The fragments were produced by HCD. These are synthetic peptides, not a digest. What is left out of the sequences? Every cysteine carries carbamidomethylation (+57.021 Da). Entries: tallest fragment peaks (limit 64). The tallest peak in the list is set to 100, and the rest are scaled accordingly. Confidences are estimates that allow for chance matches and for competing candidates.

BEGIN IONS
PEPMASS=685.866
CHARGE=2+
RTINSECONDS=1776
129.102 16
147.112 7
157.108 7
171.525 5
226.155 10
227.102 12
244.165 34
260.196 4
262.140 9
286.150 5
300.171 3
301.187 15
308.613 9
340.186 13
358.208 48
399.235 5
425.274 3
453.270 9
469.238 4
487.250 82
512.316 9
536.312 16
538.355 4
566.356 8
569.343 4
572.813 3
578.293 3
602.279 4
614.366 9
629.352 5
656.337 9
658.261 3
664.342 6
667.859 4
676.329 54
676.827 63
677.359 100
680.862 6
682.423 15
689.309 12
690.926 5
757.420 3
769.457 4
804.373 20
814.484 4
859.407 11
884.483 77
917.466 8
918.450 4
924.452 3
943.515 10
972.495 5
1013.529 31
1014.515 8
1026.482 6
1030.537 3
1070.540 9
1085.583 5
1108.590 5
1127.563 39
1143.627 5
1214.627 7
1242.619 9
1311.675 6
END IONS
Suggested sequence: RELLGLSDEGGPK (confidence 99%)
Molecular formula: C58H99N17O21; Bonds covered: 12 of 12; Neutral mass: 1369.717 Da; Order not shown by the fragments: none
Assignments: {"precursor-NH3²⁺": 677.359, "y5": 487.250, "b8": 884.483, "y4": 358.208, "b11": 1127.563, "y2": 244.165, "b9": 1013.529, "y1-H2O": 129.102, "b6": 682.423, "y3": 301.187, "y7": 689.309, "y9": 859.407, "y2-H2O": 226.155, "b10": 1070.540, "b4": 512.316, "y1": 147.112, "y12": 1214.627, "y11": 1085.583, "b3": 399.235, "b2": 286.150, "y10": 972.495, "y6": 602.279, "b7": 769.457, "b5": 569.343, "y5-H2O": 469.238}